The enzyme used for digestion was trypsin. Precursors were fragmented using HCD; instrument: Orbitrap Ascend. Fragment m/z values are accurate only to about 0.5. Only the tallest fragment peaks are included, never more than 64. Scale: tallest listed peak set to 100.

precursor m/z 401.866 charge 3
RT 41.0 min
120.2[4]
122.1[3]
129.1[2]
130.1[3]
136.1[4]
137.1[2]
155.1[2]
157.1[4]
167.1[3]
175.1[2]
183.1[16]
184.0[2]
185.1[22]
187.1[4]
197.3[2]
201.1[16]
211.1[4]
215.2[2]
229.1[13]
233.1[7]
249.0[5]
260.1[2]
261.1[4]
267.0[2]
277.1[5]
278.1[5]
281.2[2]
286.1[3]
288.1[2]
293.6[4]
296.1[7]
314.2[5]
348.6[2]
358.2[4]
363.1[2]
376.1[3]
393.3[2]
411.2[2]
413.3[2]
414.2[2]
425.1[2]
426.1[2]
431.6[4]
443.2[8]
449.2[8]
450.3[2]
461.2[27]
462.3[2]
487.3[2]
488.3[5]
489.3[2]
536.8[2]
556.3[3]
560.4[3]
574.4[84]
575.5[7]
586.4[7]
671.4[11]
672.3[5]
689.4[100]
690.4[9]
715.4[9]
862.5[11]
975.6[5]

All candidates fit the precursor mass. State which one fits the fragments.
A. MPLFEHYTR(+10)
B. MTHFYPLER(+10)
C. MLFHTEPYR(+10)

Selected: A, MPLFEHYTR(+10). Matched fragment ions of the b and y series: 14 for A, 4 for B and 6 for C.

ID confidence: very strong
What each peak is:
120.2	immonium F
136.1	immonium Y
185.1	y1
201.1	a2
211.1	b2-H2O
229.1	b2
286.1	y2
314.2	a3
449.2	y3
450.3	y3 iso1
488.3	y7^2
536.8	y8^2
586.4	y4
715.4	y5
862.5	y6
975.6	y7